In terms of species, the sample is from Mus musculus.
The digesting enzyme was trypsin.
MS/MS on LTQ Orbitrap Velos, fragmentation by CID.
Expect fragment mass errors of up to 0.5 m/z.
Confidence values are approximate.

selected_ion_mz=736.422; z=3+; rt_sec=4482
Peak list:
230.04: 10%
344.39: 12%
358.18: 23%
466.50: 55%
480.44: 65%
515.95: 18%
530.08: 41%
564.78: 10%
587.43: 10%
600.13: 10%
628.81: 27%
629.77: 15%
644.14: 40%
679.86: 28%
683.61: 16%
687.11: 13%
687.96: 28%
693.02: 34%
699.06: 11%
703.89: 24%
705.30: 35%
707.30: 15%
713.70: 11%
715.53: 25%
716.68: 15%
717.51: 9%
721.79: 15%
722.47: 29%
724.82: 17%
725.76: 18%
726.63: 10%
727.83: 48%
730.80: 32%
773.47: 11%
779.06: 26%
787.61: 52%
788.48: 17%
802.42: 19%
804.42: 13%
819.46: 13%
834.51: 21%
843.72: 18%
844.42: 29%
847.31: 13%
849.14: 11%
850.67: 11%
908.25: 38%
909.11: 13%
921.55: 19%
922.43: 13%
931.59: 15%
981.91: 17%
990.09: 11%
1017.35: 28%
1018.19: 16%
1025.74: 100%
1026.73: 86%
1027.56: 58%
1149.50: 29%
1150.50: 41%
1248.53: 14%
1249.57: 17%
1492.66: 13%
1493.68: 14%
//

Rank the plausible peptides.
[TMT6plex]-K[TMT6plex]QPFVC[Nethylmaleimide]SSLLQFAR (confident)

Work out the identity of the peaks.
358.18 is b2^2, 480.44 is b4^2, 530.08 is b5^2, 587.43 is b1, 644.14 is b6^2, 715.53 is b2, 716.68 is b2+i, 787.61 is b9^2, 834.51 is y7, 844.42 is b10^2, 908.25 is b11^2, 921.55 is y8, 922.43 is y8+i, 931.59 is a4, 981.91 is b12^2, 1017.35 is b13^2, 1149.50 is y9, 1248.53 is y10, 1492.66 is y12, 1493.68 is y12+i

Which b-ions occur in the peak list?
b1, b2, b4, b5, b6, b9, b10, b11, b12 and b13.

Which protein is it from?
ATP-dependent RNA helicase SUPV3L1, mitochondrial (Supv3l1, Q80YD1), residues 582 to 595.